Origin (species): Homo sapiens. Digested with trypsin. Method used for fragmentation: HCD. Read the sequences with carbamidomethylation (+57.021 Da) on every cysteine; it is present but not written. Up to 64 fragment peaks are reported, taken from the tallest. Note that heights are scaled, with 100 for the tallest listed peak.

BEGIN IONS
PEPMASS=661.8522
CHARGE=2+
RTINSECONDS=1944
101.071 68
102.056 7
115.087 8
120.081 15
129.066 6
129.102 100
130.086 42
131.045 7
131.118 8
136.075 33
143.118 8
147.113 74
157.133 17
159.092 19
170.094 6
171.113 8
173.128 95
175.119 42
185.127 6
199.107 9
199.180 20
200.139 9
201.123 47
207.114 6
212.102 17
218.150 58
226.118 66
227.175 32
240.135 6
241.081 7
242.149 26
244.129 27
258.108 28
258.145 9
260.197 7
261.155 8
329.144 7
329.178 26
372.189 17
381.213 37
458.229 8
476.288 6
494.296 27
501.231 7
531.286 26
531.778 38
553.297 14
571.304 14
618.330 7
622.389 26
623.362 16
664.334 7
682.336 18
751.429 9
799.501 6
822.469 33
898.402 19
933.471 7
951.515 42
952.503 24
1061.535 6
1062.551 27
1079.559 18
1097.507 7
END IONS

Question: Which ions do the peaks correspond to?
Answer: y1 (147.11), y2 (218.15), y3 (381.21), y4 (494.30), y5 (622.39), y6 (751.43), y7 (822.47), y8 (951.52), y9 (1079.56), b1 (131.05), b2 (244.13), b3 (372.19), b4 (501.23), y1-H2O (129.10), y1-NH3 (130.09), y2-H2O (200.14), y2-NH3 (201.12), y4-H2O (476.29), y9-NH3 (1062.55), y9-H2O²⁺ (531.29), y9-NH3²⁺ (531.78), b2-H2O (226.12), internal EK-H2O (240.14), internal LQ (242.15), internal QE (258.11), internal EK (258.15), internal QEA (329.14), imm. Q (101.07), imm. E (102.06), imm. Y (136.08)

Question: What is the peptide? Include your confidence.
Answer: (carb)-SLQEAEKLYAK
Reliability: 99%

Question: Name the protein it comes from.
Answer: BRO1 domain-containing protein BROX (BROX, Q5VW32), residues 273 to 283.